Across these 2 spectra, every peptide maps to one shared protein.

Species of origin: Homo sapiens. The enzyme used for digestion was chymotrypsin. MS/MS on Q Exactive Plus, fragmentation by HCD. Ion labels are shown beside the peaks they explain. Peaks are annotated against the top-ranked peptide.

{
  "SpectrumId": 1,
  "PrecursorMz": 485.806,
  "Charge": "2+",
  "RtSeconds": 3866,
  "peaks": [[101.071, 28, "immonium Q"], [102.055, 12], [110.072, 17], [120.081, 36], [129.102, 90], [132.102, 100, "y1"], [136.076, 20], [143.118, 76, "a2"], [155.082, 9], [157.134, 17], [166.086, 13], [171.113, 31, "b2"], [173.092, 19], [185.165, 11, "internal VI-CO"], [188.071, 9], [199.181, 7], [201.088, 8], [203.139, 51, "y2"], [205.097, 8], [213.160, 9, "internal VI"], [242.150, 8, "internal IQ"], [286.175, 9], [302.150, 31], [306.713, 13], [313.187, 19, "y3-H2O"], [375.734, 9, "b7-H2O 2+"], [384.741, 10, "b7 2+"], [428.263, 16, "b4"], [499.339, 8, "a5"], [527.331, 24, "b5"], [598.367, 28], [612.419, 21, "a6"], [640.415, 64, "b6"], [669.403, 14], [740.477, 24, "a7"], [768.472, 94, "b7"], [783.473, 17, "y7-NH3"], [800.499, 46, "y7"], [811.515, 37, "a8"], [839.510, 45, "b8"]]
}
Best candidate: AVTRVIQAL
Confidence in the match: very strong, 99%
Next best: -

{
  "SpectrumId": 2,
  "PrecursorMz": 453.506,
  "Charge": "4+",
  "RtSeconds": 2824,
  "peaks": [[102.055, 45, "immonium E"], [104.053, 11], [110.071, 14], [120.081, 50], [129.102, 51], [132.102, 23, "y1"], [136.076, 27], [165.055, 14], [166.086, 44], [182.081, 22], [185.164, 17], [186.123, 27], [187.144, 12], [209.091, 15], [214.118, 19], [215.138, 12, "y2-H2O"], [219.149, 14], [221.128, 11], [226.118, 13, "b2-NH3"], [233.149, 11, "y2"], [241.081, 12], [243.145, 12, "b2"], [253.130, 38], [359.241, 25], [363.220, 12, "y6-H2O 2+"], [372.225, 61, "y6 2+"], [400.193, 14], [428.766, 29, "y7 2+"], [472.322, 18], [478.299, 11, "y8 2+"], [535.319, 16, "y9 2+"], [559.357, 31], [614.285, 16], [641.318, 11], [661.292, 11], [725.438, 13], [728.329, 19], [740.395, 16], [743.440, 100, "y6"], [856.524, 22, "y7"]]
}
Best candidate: NKIQEENVIPREKTL
Confidence in the match: very strong, 99%
Next best: -

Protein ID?
Leucine-rich PPR motif-containing protein, mitochondrial (LRPPRC, P42704).

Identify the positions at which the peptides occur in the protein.
NKIQEENVIPREKTL (979-993), AVTRVIQAL (1141-1149).

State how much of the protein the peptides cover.
24 of 1394 residues; coverage 2%.